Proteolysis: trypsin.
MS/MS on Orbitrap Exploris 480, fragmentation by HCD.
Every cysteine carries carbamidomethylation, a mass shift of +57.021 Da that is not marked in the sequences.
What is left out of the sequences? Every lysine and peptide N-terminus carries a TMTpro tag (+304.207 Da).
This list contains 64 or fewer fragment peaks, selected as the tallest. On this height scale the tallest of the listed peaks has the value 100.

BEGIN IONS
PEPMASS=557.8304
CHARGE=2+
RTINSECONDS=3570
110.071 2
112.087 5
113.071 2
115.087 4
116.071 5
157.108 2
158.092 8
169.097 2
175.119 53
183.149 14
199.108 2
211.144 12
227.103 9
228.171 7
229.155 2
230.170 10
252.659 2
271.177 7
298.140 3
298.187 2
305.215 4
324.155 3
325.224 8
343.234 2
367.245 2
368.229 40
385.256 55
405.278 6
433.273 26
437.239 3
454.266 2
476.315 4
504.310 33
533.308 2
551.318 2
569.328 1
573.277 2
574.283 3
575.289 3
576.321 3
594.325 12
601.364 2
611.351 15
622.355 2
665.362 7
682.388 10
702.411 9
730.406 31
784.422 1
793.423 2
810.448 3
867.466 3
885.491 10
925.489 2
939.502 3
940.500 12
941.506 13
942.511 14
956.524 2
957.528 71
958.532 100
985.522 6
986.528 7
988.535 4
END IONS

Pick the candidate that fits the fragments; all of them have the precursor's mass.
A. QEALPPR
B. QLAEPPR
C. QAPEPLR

C, namely QAPEPLR.

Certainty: secure
Peak identities: 175.119 (y(1)) | 385.256 (y(3)) | 611.351 (y(5)) | 682.388 (y(6)) | 433.273 (b(1)) | 504.310 (b(2)) | 601.364 (b(3)) | 730.406 (b(4)) | 157.108 (y(1)-H2O) | 158.092 (y(1)-NH3) | 271.177 (y(2)-NH3) | 367.245 (y(3)-H2O) | 368.229 (y(3)-NH3) | 594.325 (y(5)-NH3) | 665.362 (y(6)-NH3) | 405.278 (a(1)) | 476.315 (a(2)) | 702.411 (a(4)) | 169.097 (int. AP) | 183.149 (int. PL-CO) | 199.108 (int. PE-CO) | 211.144 (int. PL) | 227.103 (int. PE) | 298.140 (int. APE) | 324.155 (int. PEP) | 437.239 (int. PEPL) | 112.087 (Imm-R-NH3) | 305.215 (whole tag)